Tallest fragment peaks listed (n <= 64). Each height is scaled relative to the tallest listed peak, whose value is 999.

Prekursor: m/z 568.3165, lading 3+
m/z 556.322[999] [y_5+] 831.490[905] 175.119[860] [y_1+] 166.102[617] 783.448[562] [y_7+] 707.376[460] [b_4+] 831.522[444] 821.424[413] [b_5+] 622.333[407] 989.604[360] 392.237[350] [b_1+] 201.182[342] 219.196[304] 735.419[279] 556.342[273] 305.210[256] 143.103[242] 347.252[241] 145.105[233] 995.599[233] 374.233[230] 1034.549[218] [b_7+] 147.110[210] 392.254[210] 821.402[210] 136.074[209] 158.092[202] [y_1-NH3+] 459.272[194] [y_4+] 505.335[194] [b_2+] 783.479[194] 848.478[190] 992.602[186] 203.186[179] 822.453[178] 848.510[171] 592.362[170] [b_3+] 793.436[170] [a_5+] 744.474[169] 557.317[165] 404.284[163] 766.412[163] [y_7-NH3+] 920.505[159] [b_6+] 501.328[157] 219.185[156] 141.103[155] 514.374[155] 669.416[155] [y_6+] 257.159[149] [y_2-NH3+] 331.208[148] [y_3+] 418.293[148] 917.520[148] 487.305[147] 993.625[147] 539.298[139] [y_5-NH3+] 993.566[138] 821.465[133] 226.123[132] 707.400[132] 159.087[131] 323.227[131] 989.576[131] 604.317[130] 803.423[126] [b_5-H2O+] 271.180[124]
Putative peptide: [+304.2054]-SLSDNVNLPQGVR - 99%
Modifications: an iTRAQ 8-plex tag on the N-terminus | Elemental formula: C65[13C]7H123N22[15N]O24 | Precursor error: -2.3 ppm | Share of listed intensity explained: 36% | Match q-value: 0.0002 | Protein match: non-specific serine/threonine protein kinase (DCLK2, A0ABI7YNC5) | Order not shown by the fragments: G11-V12

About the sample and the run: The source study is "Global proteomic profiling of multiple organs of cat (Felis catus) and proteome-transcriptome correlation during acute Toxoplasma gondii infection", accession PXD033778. This one is from Felis catus. Sample conditions: time: 7 days post-infection. The proteins were cleaved with trypsin. MS instrument: TripleTOF 5600.